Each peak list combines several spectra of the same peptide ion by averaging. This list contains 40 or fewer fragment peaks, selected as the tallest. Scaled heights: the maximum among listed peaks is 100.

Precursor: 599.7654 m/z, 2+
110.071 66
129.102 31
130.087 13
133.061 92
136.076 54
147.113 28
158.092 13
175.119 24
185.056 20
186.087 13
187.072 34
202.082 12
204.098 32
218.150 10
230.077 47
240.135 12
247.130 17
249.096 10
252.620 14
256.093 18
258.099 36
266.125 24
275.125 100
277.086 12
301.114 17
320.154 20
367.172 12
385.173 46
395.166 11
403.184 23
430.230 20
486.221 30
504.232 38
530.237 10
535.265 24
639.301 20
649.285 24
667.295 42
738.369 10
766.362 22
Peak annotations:
  110.071 imm H
  133.061 y1
  136.076 imm Y
  186.087 y2-H2O
  187.072 y2-NH3
  202.082 internal-NN[+0.9840]-CO
  204.098 y2
  230.077 internal-NN[+0.9840]
  247.130 a2
  266.125 internal-HQ
  275.125 b2
  301.114 y3-H2O
  367.172 internal-HQT
  385.173 b3-H2O
  403.184 b3
  486.221 b4-H2O
  504.232 b4
  530.237 internal-HQTY
  639.301 a5
  649.285 b5-H2O
  667.295 b5
  738.369 a6
  766.362 b6
Top hit: HHQTYVNN[+0.9840]AN
Reliability: low, 50%
Close rivals: HHQTYVN[+0.9840]NAN (low, 45%)
Positional isomers that this scan does not fully resolve.
Species: Escherichia coli

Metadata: The analysed material came from Escherichia coli. The peptide ions were fragmented by HCD.